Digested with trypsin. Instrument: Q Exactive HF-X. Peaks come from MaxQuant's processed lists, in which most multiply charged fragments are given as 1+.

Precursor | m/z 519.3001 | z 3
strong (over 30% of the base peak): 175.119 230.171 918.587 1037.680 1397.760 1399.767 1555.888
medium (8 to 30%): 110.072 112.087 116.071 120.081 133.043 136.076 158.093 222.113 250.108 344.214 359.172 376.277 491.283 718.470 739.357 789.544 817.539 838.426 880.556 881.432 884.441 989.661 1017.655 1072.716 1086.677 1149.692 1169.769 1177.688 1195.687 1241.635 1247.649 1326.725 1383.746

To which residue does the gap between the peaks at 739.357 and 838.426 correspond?
They sit 99.069 apart, and that matches valine (V) (residue mass 99.068).

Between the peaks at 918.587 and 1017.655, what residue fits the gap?
The difference is 99.068, which corresponds to valine (V), residue mass 99.068.

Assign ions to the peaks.
175.119: y1 +R
739.357: y6
838.426: y7 +V
1195.687: y8 +K(tmt)
718.470: b2 +(tmt)-MK(tmt)
817.539: b3 +V
918.587: b4 +T
1017.655: b5 +V
1177.688: b6 +C(cam)
158.093: y1-NH3
789.544: a3
989.661: a5
1149.692: a6
1555.888: p
112.087: imm R-NH3
120.081: imm F
133.043: imm C(cam)
230.171: cleaved tag

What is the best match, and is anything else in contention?
1) (tmt)-MK(tmt)VTVC(cam)FGR [very high, 99%]

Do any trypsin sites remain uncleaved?
Missed after K2; count 1.

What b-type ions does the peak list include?
b2, b3, b4, b5 and b6.

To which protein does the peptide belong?
Partitioning defective 3 homolog (PARD3, Q8TEW0), residues 1 to 9 (other genes whose proteins hold it: 1).

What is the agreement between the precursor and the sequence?
The error is +0.3 ppm relative to the theoretical m/z of 519.2999.